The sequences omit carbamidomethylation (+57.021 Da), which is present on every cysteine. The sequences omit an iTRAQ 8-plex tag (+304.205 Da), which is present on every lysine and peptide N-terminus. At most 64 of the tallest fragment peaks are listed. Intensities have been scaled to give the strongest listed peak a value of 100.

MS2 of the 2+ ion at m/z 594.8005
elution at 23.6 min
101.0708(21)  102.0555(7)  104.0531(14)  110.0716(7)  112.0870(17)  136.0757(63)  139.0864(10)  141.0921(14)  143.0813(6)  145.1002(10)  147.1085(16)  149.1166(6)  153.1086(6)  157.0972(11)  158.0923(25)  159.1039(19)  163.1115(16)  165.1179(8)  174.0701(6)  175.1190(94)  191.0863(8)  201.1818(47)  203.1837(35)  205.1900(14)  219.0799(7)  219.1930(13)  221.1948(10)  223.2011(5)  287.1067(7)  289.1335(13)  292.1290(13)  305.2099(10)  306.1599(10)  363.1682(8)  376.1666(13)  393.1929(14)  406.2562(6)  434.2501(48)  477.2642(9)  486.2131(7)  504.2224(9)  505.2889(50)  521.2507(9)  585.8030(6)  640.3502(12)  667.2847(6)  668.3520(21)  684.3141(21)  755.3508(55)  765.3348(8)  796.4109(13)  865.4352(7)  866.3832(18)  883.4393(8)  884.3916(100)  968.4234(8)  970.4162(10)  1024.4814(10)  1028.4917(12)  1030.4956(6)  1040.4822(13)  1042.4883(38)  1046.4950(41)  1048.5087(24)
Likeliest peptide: EAYQSMR (very strong)
Mods: only the fixed ones
Elemental formula: C43[13C]7H81N14[15N]O16S
Explained intensity: 51%
From protein: Dehydrogenase/reductase SDR family member 11 (DHRS11, A0A8C2RT50)
Organism: Capra hircus
Annotation: 175.1190 is y(1), 136.0757 is Imm-Y, 755.3508 is y(6), 505.2889 is b(2), 434.2501 is b(1), 158.0923 is y(1)-NH3, 684.3141 is y(5), 101.0708 is Imm-Q, 668.3520 is b(3), 112.0870 is Imm-R-NH3, 104.0531 is Imm-M, 393.1929 is y(3), 796.4109 is b(4), 289.1335 is y(2)-NH3, 376.1666 is y(3)-NH3, 292.1290 is internal-YQ, 640.3502 is a(3), 305.2099 is whole tag, 306.1599 is y(2), 504.2224 is y(4)-NH3, 521.2507 is y(4), 191.0863 is internal-SM-CO, 363.1682 is internal-AYQ, 883.4393 is b(5), 219.0799 is internal-SM, 865.4352 is b(5)-H2O, 102.0555 is Imm-E, 667.2847 is y(5)-NH3, 406.2562 is a(1), 585.8030 is precursor-H2O++

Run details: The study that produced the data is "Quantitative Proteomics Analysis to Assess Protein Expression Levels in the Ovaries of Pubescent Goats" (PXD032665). The sample originates from Capra hircus. Recorded for this sample: strain: Anhui white goat; material: ovary; itraq mix: prepubertal and pubertal ovaries. The protease used was trypsin. What were the spectra measured on? Q Exactive HF.